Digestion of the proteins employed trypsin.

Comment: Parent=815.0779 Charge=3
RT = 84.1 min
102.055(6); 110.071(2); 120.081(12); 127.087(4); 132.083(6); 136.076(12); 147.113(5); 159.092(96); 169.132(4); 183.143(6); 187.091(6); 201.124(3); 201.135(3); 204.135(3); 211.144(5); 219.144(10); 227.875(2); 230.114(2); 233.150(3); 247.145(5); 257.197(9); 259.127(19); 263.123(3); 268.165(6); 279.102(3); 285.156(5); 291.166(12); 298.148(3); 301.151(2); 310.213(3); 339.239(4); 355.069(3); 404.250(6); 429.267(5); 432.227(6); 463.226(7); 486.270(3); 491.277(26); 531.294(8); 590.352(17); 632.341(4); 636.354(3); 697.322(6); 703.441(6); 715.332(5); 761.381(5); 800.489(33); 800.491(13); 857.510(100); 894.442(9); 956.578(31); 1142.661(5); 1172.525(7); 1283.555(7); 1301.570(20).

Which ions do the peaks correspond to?
147.113 (y1 +K), 204.135 (y2 +G), 291.166 (y3 +S), 404.250 (y4 +I), 590.352 (y6 +VS), 703.441 (y7 +L), 800.489 (y8 +P), 857.510 (y9 +G), 956.578 (y10 +V), 1142.661 (y11 +W), 636.354 (y12^2 +E), 247.145 (b2 +FV), 432.227 (b4 +GQ), 531.294 (b5 +V), 632.341 (b6 +T), 894.442 (b8 +FD), 1172.525 (b10 +YD), 1301.570 (b11 +E), 1283.555 (b11-H2O), 201.124 (internal-VT), 211.144 (internal-PL), 268.165 (internal-GPL), 285.156 (internal-VGQ), 310.213 (internal-PLV), 102.055 (imm. E), 120.081 (imm. F), 136.076 (imm. Y), 159.092 (imm. W)

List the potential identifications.
#1 FVGQVTFDYDEWVGPLVSISGK: firm

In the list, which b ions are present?
b2, b4, b5, b6, b8, b10 and b11.

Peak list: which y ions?
y1, y2, y3, y4, y6, y7, y8, y9, y10, y11 and y12.

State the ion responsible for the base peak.
The peak at m/z 857.510 belongs to y9, i.e. the last 9 residues (GPLVSISGK), charge 1+.